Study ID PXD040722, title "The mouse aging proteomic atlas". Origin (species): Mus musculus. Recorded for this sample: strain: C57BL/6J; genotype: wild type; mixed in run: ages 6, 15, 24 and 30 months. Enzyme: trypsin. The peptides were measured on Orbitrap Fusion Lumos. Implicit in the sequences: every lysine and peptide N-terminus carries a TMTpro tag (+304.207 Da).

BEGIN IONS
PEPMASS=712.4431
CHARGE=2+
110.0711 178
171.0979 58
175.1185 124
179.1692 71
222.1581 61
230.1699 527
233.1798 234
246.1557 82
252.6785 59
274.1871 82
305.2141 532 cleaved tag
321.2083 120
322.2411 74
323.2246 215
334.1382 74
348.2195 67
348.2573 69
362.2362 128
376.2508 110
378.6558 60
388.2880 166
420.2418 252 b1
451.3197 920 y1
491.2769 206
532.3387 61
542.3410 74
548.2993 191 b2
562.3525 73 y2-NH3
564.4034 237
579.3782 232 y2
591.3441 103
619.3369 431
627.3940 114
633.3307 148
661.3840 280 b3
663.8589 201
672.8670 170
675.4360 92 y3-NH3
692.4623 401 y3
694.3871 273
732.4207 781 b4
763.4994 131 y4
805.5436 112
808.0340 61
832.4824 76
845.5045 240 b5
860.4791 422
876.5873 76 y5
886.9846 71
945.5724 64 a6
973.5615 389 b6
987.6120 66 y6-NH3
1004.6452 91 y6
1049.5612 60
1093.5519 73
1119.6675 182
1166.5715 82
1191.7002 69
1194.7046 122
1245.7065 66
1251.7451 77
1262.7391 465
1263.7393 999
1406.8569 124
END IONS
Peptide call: DQLAIQK
Confidence: 99%
Monoisotopic mass: 1422.8692 Da | Precursor mass error: +1.7 ppm | Share of listed intensity explained: 39% | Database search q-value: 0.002 | Source protein: GRIP and coiled-coil domain-containing protein 1 (Gcc1, Q9D4H2) | Organism: Mus musculus | Observed mass: 1422.872 Da | Residues the ladder does not order: none